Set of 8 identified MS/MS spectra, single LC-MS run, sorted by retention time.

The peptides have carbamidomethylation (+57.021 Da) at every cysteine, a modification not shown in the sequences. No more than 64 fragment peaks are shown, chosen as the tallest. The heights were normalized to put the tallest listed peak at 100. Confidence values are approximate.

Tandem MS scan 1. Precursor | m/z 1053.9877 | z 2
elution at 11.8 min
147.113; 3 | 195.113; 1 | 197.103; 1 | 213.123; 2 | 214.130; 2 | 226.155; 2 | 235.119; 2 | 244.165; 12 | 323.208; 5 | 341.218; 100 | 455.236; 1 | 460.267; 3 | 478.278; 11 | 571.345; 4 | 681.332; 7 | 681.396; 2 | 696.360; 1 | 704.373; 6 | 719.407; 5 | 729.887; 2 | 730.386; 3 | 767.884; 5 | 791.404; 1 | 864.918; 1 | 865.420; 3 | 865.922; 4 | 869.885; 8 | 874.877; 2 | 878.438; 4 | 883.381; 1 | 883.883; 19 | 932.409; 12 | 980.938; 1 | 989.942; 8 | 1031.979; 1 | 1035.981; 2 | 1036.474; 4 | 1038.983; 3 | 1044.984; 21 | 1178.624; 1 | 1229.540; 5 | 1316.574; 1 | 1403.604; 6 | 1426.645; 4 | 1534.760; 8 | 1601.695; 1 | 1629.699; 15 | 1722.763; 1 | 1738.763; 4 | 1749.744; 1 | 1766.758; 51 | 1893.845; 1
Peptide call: GRGPSPEGSSSTESSPEHPPK [99%]
Mods: none
Molecular formula: C86H135N27O35
Assigned peaks: 147.11 = y1; 195.11 = internal PP; 197.10 = b2-NH3; 214.13 = b2; 226.16 = y2-H2O; 235.12 = internal HP; 244.17 = y2; 323.21 = y3-H2O; 341.22 = y3; 455.24 = b5; 460.27 = y4-H2O; 478.28 = y4; 681.33 = b7; 704.37 = y6; 791.40 = y7; 874.88 = b18-H2O 2+; 878.44 = y8; 883.88 = b18 2+; 932.41 = b19 2+; 980.94 = b20 2+; 1044.98 = p-H2O 2+; 1229.54 = b13; 1316.57 = b14; 1403.60 = b15; 1426.65 = y14; 1601.70 = a17; 1629.70 = b17; 1738.76 = a18; 1749.74 = b18-NH3; 1766.76 = b18; 1893.85 = y19

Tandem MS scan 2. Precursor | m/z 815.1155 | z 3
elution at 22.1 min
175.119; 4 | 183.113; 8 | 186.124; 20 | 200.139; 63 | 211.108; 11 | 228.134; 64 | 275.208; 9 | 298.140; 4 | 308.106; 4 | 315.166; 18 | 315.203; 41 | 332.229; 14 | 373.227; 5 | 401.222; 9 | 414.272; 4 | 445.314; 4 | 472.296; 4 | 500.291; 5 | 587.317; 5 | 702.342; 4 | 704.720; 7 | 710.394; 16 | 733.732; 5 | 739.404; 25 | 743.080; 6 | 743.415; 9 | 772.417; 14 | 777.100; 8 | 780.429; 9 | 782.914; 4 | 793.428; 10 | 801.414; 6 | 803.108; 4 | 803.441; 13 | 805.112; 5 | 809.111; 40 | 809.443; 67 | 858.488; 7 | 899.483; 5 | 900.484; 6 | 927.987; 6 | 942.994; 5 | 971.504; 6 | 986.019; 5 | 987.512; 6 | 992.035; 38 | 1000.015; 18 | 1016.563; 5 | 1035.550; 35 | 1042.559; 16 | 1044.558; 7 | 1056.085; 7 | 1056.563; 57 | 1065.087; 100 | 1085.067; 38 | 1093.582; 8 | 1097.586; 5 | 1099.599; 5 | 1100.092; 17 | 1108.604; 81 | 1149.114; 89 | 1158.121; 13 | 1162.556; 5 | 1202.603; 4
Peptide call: NLSPSFSRPASTIARPNMALGKK [90%]
Mods: none
Molecular formula: C106H179N33O31S
Assigned peaks: 186.12 = internal GK; 200.14 = a2; 211.11 = b2-NH3; 228.13 = b2; 275.21 = y2; 298.14 = b3-NH3; 315.17 = b3; 315.20 = y3-NH3; 332.23 = y3; 445.31 = y4; 710.39 = y20 3+; 739.40 = y21 3+; 777.10 = y22 3+; 793.43 = b15 2+; 809.11 = p-H2O 3+; 809.44 = p-NH3 3+; 858.49 = y8; 1000.02 = b19 2+; 1016.56 = y19 2+; 1056.09 = y20-H2O 2+; 1056.56 = b20 2+; 1065.09 = y20 2+; 1085.07 = b21 2+; 1099.60 = y21-H2O 2+; 1100.09 = y21-NH3 2+; 1108.60 = y21 2+; 1149.11 = b22 2+

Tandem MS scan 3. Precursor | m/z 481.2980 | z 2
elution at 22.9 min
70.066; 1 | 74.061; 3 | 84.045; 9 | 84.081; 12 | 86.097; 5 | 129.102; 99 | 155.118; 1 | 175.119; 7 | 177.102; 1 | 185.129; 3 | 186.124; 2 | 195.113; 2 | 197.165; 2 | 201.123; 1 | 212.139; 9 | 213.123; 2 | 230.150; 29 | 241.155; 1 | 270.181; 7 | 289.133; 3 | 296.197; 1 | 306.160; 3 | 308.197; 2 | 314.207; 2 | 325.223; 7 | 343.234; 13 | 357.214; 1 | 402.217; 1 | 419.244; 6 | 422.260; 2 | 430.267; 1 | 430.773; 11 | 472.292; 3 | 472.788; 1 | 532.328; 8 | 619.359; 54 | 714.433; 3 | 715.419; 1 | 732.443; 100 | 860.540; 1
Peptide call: TKLSLIMR [99%]
Mods: none
Molecular formula: C42H80N12O11S
Assigned peaks: 74.06 = a1; 84.08 = K-NH3 immonium; 86.10 = L/I immonium; 175.12 = y1; 201.12 = internal LS; 212.14 = b2-H2O; 213.12 = b2-NH3; 230.15 = b2; 289.13 = y2-NH3; 296.20 = internal LSL-H2O; 306.16 = y2; 314.21 = internal LSL; 325.22 = b3-H2O; 343.23 = b3; 402.22 = y3-NH3; 419.24 = y3; 422.26 = y7-NH3 2+; 430.27 = b4; 430.77 = y7 2+; 472.29 = p-H2O 2+; 472.79 = p-NH3 2+; 532.33 = y4; 619.36 = y5; 714.43 = y6-H2O; 715.42 = y6-NH3; 732.44 = y6; 860.54 = y7

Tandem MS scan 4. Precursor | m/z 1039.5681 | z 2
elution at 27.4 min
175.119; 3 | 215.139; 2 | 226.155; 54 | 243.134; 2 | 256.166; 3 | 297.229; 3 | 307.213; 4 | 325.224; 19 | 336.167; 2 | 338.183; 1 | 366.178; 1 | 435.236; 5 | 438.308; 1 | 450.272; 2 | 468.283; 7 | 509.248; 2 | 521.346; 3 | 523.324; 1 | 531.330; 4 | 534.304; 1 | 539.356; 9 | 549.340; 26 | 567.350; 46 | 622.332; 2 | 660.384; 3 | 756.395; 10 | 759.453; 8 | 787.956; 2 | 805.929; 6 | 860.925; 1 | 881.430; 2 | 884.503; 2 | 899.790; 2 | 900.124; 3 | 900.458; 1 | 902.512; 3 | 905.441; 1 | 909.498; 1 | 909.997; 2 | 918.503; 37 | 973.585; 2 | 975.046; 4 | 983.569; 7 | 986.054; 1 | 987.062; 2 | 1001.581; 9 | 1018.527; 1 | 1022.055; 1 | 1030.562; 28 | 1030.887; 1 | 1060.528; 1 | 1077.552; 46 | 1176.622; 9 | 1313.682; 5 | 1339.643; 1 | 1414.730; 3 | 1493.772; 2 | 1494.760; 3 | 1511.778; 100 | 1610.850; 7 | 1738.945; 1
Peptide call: ELPKVPTHVPVCVLGNYR [99%]
Mods: only the fixed ones
Molecular formula: C94H152N26O25S
Assigned peaks: 175.12 = y1; 215.14 = a2; 226.16 = internal PK; 243.13 = b2; 325.22 = internal PKV; 336.17 = internal PTH; 338.18 = y2; 435.24 = internal VPTH; 438.31 = internal LPKV; 450.27 = b4-H2O; 468.28 = b4; 509.25 = y4; 523.32 = internal PKVPT; 539.36 = a5; 549.34 = b5-H2O; 567.35 = b5; 622.33 = y5; 660.38 = internal PKVPTH; 756.40 = y13 2+; 805.93 = y14 2+; 881.43 = y7; 884.50 = b8-H2O; 902.51 = b8; 909.50 = y16-H2O 2+; 910.00 = y16-NH3 2+; 918.50 = y16 2+; 973.59 = a9; 975.05 = y17 2+; 983.57 = b9-H2O; 1001.58 = b9; 1030.56 = p-H2O 2+; 1060.53 = y9-NH3; 1077.55 = y9; 1176.62 = y10; 1313.68 = y11; 1414.73 = y12; 1493.77 = y13-H2O; 1494.76 = y13-NH3; 1511.78 = y13; 1610.85 = y14; 1738.95 = y15

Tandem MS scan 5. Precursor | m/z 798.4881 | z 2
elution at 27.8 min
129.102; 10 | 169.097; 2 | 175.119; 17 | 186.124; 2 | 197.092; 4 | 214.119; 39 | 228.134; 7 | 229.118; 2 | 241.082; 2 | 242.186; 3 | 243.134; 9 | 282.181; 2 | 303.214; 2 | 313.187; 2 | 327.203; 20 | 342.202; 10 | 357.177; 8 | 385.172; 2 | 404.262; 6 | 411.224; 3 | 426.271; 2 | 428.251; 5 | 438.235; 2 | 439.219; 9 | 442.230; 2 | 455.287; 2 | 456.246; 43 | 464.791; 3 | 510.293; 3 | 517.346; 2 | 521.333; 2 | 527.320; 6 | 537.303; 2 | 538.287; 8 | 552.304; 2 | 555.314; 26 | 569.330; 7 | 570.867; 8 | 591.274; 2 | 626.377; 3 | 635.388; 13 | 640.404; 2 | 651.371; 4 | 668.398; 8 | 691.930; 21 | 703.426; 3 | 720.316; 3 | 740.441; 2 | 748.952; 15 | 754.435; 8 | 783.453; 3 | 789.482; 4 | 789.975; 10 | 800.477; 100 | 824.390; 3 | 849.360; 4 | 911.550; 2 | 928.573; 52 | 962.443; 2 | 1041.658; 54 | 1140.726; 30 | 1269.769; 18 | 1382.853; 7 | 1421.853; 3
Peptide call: VNLEVIKPWITKR [99%]
Mods: none
Molecular formula: C75H126N20O18
Assigned peaks: 175.12 = y1; 186.12 = a2; 197.09 = b2-NH3; 214.12 = b2; 228.13 = internal NL; 229.12 = internal EV; 242.19 = internal IK; 243.13 = internal LE; 303.21 = y2; 327.20 = b3; 342.20 = internal LEV; 357.18 = internal NLE; 404.26 = y3; 428.25 = a4; 438.24 = b4-H2O; 439.22 = b4-NH3; 455.29 = internal LEVI; 456.25 = b4; 464.79 = y7 2+; 517.35 = y4; 521.33 = y8 2+; 527.32 = a5; 537.30 = b5-H2O; 538.29 = b5-NH3; 555.31 = b5; 570.87 = y9 2+; 626.38 = y10-H2O 2+; 635.39 = y10 2+; 640.40 = a6; 651.37 = b6-NH3; 668.40 = b6; 691.93 = y11 2+; 703.43 = y5; 740.44 = y12-NH3 2+; 748.95 = y12 2+; 783.45 = y6-NH3; 789.48 = p-H2O 2+; 789.98 = p-NH3 2+; 800.48 = y6; 911.55 = y7-NH3; 928.57 = y7; 1041.66 = y8; 1140.73 = y9; 1269.77 = y10; 1382.85 = y11; 1421.85 = b12

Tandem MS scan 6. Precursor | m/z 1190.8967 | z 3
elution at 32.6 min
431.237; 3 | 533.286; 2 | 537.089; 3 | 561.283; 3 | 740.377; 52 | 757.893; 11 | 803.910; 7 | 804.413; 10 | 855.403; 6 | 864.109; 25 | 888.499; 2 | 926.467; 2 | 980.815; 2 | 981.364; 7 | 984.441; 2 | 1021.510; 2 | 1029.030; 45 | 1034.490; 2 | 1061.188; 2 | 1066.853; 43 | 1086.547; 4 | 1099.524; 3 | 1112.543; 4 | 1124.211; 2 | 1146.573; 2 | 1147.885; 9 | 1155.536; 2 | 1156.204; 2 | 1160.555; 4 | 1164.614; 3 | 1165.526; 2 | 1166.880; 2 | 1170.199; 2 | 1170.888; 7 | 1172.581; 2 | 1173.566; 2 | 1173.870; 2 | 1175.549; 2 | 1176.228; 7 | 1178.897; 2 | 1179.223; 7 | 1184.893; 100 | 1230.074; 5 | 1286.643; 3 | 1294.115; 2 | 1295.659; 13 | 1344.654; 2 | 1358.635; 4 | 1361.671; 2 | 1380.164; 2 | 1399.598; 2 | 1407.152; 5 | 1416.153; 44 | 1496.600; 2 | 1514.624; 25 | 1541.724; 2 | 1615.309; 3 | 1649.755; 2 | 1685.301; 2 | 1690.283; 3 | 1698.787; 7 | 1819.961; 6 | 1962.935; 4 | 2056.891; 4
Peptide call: EAGDVCYADVYRDGTGVVEFVRKEDMTYAVR [90%]
Mods: only the fixed ones
Molecular formula: C154H236N42O52S2
Assigned peaks: 740.38 = y6; 757.89 = y12 2+; 855.40 = y7; 981.36 = b9; 984.44 = y8; 1029.03 = y18 2+; 1086.55 = y19 2+; 1112.54 = y9; 1147.89 = y30 3+; 1184.89 = p-H2O 3+; 1230.07 = b22 2+; 1286.64 = y22-H2O 2+; 1294.12 = b23 2+; 1295.66 = y22 2+; 1344.65 = y23-NH3 2+; 1358.64 = b24 2+; 1399.60 = b12; 1407.15 = b25-H2O 2+; 1416.15 = b25 2+; 1496.60 = b13-H2O; 1514.62 = b13; 1541.72 = y26-NH3 2+; 1690.28 = b30-NH3 2+; 1698.79 = b30 2+; 2056.89 = b19

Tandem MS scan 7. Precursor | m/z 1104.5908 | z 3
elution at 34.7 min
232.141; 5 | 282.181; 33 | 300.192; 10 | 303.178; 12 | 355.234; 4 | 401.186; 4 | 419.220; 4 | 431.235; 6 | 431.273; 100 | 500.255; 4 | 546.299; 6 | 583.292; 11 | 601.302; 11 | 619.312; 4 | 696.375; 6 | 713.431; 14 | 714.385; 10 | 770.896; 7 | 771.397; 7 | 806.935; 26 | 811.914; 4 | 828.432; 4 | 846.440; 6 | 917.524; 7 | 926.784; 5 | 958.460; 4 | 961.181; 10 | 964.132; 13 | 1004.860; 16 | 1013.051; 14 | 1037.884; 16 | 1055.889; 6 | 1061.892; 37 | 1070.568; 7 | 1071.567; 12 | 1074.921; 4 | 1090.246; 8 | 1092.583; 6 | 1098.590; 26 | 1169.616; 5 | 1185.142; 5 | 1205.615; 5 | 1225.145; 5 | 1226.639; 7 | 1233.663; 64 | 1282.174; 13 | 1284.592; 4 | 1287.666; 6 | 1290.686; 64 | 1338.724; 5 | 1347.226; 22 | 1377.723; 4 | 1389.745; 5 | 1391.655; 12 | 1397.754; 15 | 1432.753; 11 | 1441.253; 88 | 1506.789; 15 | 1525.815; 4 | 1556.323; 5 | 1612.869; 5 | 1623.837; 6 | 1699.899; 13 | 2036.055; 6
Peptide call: VTVMSTINPTKDLLADLIGCQRLPEDQRK [99%]
Mods: only the fixed ones
Molecular formula: C141H243N41O46S2
Assigned peaks: 282.18 = b3-H2O; 300.19 = b3; 431.24 = b4; 431.27 = y3; 500.26 = b5-H2O; 546.30 = y4; 601.30 = b6-H2O; 619.31 = b6; 714.39 = b7-H2O; 806.94 = y13 2+; 828.43 = b8-H2O; 846.44 = b8; 1004.86 = y26 3+; 1013.05 = y17 2+; 1037.88 = y27 3+; 1070.57 = y18 2+; 1071.57 = y28 3+; 1098.59 = p-H2O 3+; 1185.14 = y20 2+; 1225.15 = y21-NH3 2+; 1233.66 = y21 2+; 1282.17 = y22-NH3 2+; 1287.67 = b12; 1290.69 = y22 2+; 1338.72 = y23-NH3 2+; 1347.23 = y23 2+; 1397.75 = y24 2+; 1441.25 = b26 2+; 1506.79 = y26 2+; 1556.32 = y27 2+; 1612.87 = y13; 1699.90 = b16

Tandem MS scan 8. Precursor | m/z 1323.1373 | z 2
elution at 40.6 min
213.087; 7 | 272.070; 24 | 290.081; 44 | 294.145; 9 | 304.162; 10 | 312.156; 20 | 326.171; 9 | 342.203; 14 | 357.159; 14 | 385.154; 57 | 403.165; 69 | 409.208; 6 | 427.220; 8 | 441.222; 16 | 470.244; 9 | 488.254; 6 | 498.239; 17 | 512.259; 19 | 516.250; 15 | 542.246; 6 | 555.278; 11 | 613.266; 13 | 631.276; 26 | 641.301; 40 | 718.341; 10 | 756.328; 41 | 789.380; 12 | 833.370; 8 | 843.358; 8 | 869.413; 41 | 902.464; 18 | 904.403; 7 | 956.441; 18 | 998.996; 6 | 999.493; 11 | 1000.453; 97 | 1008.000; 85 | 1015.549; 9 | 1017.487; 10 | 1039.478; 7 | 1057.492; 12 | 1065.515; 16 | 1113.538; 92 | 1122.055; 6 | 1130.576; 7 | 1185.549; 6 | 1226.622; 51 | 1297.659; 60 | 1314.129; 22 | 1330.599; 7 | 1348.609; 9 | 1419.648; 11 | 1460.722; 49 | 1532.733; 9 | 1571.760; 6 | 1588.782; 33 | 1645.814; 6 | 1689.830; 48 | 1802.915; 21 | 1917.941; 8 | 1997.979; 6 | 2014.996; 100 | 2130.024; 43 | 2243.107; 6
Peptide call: ECLIDPDLTQYAIIMLDEAHER [99%]
Mods: only the fixed ones
Molecular formula: C114H181N29O39S2
Assigned peaks: 213.09 = internal DP; 272.07 = b2-H2O; 290.08 = b2; 304.16 = y2; 326.17 = internal IDP; 342.20 = internal LID; 385.15 = b3-H2O; 403.17 = b3; 427.22 = internal PDLT; 441.22 = y3; 488.25 = a4; 498.24 = b4-H2O; 512.26 = y4; 516.25 = b4; 555.28 = internal PDLTQ; 613.27 = b5-H2O; 631.28 = b5; 641.30 = y5; 718.34 = internal PDLTQY; 756.33 = y6; 843.36 = b7; 869.41 = y7; 956.44 = b8; 999.00 = y17-H2O 2+; 999.49 = y17-NH3 2+; 1000.45 = y8; 1008.00 = y17 2+; 1039.48 = b9-H2O; 1057.49 = b9; 1065.52 = y18 2+; 1113.54 = y9; 1122.06 = y19 2+; 1185.55 = b10; 1226.62 = y10; 1297.66 = y11; 1314.13 = p-H2O 2+; 1330.60 = b11-H2O; 1348.61 = b11; 1419.65 = b12; 1460.72 = y12; 1532.73 = b13; 1571.76 = y13-NH3; 1588.78 = y13; 1645.81 = b14; 1689.83 = y14; 1802.92 = y15; 1917.94 = y16; 1997.98 = y17-NH3; 2015.00 = y17; 2130.02 = y18; 2243.11 = y19

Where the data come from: The sample was obtained from Homo sapiens. Recorded for this sample: strain: HEK293T; material: cells; treatment: control immunoprecipitation. For digestion, trypsin was used. Fragment ions were generated by HCD.